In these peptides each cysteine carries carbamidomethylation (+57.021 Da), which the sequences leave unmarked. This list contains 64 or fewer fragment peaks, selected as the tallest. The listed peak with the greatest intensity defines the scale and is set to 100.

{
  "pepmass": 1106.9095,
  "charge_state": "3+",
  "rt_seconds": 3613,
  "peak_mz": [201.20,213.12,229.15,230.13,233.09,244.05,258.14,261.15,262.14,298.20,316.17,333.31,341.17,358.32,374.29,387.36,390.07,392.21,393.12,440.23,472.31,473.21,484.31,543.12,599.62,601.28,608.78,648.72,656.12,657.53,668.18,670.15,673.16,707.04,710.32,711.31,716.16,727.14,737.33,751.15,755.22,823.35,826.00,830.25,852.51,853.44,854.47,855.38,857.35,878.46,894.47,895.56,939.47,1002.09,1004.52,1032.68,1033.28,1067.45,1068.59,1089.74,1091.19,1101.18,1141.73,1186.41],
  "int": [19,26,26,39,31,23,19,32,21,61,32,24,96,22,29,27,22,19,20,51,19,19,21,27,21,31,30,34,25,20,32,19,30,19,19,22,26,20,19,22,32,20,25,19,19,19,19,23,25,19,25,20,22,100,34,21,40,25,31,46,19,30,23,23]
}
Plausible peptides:
  DSIPDKVTGLDIGANDYVTKPFEIEELLAR, 0.90
Modified residues: none
Mass error: +1.1 ppm
Bonds covered: 11 of 29
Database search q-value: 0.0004
Protein: Uncharacterized transcriptional regulatory protein YkoG (ykoG, O34903)
Species: Bacillus subtilis
Observed mass: 3317.707 Da
Order taken from the database: S2-I3, P4-K6, T8-D11, A14-D16, Y17-T19, K20-E25, L27-R30
Annotated peaks:
229.15: y2-NH3
316.17: b3
341.17: y3-H2O
472.31: y4
601.28: y5
656.12: b6
670.15: y17^3
673.16: y11^2
737.33: b7-H2O
755.22: b7
854.47: y14^2
1002.09: y27^3
1004.52: y17^2
1033.28: y18^2
1068.59: y29^3
1089.74: y19^2

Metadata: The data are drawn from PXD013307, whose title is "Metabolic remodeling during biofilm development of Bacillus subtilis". The sample material stems from Bacillus subtilis subsp. subtilis NCIB 3610 = ATCC 6051 = DSM 10. Recorded for this sample: strain: NCIB 3610; material: pellicle biofilm cells; time: 28 h. Digested with trypsin. Precursors were fragmented using HCD. Fragment tolerance: 0.5 m/z.